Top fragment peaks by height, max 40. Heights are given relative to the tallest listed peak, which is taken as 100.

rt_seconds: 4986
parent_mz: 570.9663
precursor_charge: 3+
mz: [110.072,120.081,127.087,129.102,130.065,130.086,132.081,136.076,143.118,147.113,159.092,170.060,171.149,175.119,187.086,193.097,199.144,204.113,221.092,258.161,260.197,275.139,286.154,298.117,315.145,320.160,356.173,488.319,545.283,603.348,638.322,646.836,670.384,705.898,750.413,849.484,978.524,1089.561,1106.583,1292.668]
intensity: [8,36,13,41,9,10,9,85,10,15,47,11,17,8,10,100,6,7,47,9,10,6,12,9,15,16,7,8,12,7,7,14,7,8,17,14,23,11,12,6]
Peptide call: GYVVWQEVFDNKVK
Match probability: 99%
Mods: none
Molecular formula: C81H119N19O22
Precursor mass error: -0.4 ppm
Bonds covered: 10 of 13
Protein: Beta-hexosaminidase subunit alpha (HEXA, P06865)
Residues: 369-382
Annotation:
* 120.081 = Imm-F
* 129.102 = y1-H2O
* 130.086 = y1-NH3
* 136.076 = Imm-Y
* 147.113 = y1
* 159.092 = Imm-W
* 171.149 = internal VV-CO
* 193.097 = a2
* 199.144 = internal VV
* 221.092 = b2
* 258.161 = internal VW-CO
* 286.154 = internal VW
* 315.145 = internal WQ
* 320.160 = b3
* 488.319 = y4
* 545.283 = y9-NH3++
* 603.348 = y5
* 638.322 = y10-NH3++
* 646.836 = y10++
* 750.413 = y6
* 849.484 = y7
* 978.524 = y8
* 1089.561 = y9-NH3
* 1106.583 = y9
* 1292.668 = y10

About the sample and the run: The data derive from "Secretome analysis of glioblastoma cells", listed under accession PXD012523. Sample: Homo sapiens. Experimental condition: strain: LN308 glioblastoma cell line; material: conditioned medium (secretome); medium: serum-free DMEM; extract: ethanol-precipitated proteins, tryptic digest. Enzymatic digestion was performed using trypsin. Instrument and fragmentation method: Q Exactive, HCD.